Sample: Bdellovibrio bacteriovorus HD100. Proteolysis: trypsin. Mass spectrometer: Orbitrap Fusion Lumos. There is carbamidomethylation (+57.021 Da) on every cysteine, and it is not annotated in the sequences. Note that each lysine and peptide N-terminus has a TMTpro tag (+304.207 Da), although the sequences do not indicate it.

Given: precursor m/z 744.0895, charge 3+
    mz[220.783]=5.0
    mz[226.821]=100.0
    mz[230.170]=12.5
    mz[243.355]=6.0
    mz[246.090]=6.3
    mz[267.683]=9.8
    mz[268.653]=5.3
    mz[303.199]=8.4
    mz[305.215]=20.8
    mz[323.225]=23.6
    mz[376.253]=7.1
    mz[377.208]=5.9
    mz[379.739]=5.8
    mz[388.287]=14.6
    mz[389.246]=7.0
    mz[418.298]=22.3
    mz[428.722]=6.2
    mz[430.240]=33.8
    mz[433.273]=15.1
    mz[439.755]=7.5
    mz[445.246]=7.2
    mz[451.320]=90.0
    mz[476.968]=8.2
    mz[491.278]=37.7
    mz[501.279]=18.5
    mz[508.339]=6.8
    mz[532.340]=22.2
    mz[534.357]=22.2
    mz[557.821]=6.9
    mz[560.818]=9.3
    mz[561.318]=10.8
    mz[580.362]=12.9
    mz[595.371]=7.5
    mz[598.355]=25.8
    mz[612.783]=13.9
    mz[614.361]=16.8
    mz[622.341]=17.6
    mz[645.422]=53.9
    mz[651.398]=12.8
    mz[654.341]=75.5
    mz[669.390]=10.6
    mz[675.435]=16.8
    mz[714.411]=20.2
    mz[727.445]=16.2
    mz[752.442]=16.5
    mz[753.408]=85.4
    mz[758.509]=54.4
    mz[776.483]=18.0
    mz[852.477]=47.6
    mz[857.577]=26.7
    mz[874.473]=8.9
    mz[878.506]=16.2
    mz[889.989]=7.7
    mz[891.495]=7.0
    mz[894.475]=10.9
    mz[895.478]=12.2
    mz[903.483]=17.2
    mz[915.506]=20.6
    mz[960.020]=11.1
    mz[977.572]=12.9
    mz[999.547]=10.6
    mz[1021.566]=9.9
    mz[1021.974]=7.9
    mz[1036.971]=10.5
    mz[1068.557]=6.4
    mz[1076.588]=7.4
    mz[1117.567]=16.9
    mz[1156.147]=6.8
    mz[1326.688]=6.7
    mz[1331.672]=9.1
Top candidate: QVLIVQQSDGMILAPASR
ID confidence: near certain
Monoisotopic mass: 2229.2476 Da; Error: -0.4 ppm; Share of listed intensity explained: 24%; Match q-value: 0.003; Residues whose order the peaks leave open: S8-D9, G10-M11, P15-R18
Assigned peaks: 305.215 -> cleaved tag, 430.240 -> y4, 433.273 -> b1, 501.279 -> y5, 532.340 -> b2, 614.361 -> y6, 645.422 -> b3, 727.445 -> y7, 758.509 -> b4, 857.577 -> b5, 915.506 -> y9, 1117.567 -> y11
Probably co-isolated: IGTVTMNVGEAVTAEK (3+, m/z 743.42): 451.320 -> y1, 580.362 -> y2, 651.398 -> y3, 675.435 -> b4, 752.442 -> y4, 776.483 -> b5, 1021.566 -> b7